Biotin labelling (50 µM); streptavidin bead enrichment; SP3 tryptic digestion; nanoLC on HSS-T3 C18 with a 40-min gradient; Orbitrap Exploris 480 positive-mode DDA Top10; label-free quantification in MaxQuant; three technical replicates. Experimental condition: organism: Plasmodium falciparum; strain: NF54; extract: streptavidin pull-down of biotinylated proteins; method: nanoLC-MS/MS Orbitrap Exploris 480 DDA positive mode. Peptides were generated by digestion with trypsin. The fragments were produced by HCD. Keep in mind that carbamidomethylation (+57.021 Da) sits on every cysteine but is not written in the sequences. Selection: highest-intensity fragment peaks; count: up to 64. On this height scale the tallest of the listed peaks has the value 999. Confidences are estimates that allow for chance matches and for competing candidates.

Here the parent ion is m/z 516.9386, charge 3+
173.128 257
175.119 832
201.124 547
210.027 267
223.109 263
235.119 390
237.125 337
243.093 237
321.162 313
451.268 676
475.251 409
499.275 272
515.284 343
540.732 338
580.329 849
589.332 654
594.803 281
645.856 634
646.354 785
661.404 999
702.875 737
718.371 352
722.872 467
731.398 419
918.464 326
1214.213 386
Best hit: SGNMNLRDPILYR (0.99)
Mods: none
Chemical formula: C66H109N21O20S
Theoretical neutral mass: 1547.7878 Da
Bonds covered: 7 of 12
Measured neutral mass: 1547.794 Da
Ions assigned: 175.119 [y1], 451.268 [y3], 661.404 [y5], 580.329 [y9++], 645.856 [y10++], 702.875 [y11++], 731.398 [y12++], 722.872 [y12-NH3++], 646.354 [y10++ isotope]